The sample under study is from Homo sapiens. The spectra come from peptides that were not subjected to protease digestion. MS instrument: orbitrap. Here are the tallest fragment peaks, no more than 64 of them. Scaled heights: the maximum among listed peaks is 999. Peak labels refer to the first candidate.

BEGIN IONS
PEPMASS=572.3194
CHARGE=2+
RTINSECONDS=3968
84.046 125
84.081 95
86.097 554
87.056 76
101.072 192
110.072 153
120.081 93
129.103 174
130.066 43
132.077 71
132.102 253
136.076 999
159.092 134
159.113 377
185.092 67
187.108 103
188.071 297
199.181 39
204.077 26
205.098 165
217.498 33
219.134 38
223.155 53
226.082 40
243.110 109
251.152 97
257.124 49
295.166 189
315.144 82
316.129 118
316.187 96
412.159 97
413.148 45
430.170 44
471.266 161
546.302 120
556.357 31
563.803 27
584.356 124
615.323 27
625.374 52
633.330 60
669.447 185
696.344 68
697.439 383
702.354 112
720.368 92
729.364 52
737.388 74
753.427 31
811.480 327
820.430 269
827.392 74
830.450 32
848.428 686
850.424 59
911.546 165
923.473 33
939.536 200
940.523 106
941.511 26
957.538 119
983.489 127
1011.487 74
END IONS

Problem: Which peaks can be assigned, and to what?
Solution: 84.046 -> immonium Q-NH3 | 86.097 -> immonium L/I | 87.056 -> immonium N | 101.072 -> immonium Q | 159.092 -> immonium W | 159.113 -> a2+ | 187.108 -> b2+ | 205.098 -> y1+ | 315.144 -> y2-H2O+ | 316.129 -> y2-NH3+ | 430.170 -> y3-NH3+ | 471.266 -> b4+ | 556.357 -> a5+ | 563.803 -> prec-NH3++ | 584.356 -> b5+ | 669.447 -> a6+ | 697.439 -> b6+ | 811.480 -> b7+ | 911.546 -> a8+ | 939.536 -> b8+ | 957.538 -> y7+

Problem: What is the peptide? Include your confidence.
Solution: SVQRLINQW
P(correct): 99%
Runners-up: nothing close

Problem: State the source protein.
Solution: Nucleoporin NUP42 (NUP42, O15504), residues 177 to 185.

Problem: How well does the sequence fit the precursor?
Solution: Calculated m/z 572.3171 implies an error of +4.0 ppm.

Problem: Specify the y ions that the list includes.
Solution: y1 and y7.